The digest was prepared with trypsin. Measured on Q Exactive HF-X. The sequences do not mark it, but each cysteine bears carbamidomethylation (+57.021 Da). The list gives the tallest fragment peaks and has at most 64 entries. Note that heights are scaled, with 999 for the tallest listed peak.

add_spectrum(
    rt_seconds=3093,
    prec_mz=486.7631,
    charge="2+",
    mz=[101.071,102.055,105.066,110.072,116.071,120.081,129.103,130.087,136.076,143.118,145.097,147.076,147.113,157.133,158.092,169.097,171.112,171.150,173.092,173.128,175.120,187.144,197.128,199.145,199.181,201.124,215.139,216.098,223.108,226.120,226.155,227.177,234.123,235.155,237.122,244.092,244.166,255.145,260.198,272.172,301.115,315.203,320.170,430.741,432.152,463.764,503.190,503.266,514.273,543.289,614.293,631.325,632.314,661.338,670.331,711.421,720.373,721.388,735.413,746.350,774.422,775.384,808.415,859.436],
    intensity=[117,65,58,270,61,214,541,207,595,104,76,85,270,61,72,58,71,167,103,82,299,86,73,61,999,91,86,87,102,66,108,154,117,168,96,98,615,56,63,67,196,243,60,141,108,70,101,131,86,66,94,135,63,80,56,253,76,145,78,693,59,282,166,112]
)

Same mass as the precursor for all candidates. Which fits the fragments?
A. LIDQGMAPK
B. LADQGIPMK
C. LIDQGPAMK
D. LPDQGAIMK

LIDQGMAPK, choice A.

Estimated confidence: confident, 99%
Assignments: imm Q = 101.071; y1-H2O = 129.103; y1-NH3 = 130.087; y1 = 147.113; a2 = 199.181; y2-H2O = 226.155; b2 = 227.177; y2 = 244.166; internal-DQG = 301.115; y3 = 315.203; y5 = 503.266; y6-NH3 = 614.293; y6 = 631.325; y7 = 746.350; y8 = 859.436